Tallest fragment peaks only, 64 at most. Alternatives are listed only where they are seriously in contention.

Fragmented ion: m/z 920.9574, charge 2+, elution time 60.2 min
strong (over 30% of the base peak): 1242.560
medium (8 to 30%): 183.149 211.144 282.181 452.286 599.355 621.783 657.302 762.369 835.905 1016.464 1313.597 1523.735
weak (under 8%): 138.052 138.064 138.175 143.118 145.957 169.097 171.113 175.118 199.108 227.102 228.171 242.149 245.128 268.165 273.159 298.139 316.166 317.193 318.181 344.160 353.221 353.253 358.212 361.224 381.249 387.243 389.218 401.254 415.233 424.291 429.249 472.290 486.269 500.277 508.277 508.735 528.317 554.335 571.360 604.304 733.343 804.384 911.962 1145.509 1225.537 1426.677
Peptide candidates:
  VAFPIAPEPDAESAEAAR, 99%
Taxon: Paracoccus denitrificans
Precursor neutral mass: 1839.900 Da
Residues whose order the peaks leave open: V1-A2, P9-D10, S13-E15
Peak assignments: {"y1": 175.118, "y3": 317.193, "y6": 604.304, "y7": 733.343, "y8": 804.384, "y10": 1016.464, "y10^2": 508.735, "y11": 1145.509, "y12": 1242.560, "y12^2": 621.783, "y13": 1313.597, "y13^2": 657.302, "y14": 1426.677, "y15": 1523.735, "y15^2": 762.369, "y16^2": 835.905, "b2": 171.113, "b3": 318.181, "b4": 415.233, "b5": 528.317, "b6": 599.355, "y12-NH3": 1225.537, "a2": 143.118, "a6": 571.360, "internal AP": 169.097, "internal PI-CO": 183.149, "internal PE-CO": 199.108, "internal PI": 211.144, "internal PE": 227.102, "internal FP": 245.128, "internal PIA": 282.181, "internal APE": 298.139, "internal AFP": 316.166, "internal FPI": 358.212, "internal AFPI": 429.249, "internal PIAPE": 508.277}

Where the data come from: Organism: Paracoccus denitrificans SD1. Protease for the digest: trypsin. Note that the data were acquired on Orbitrap Exploris 480 with HCD fragmentation.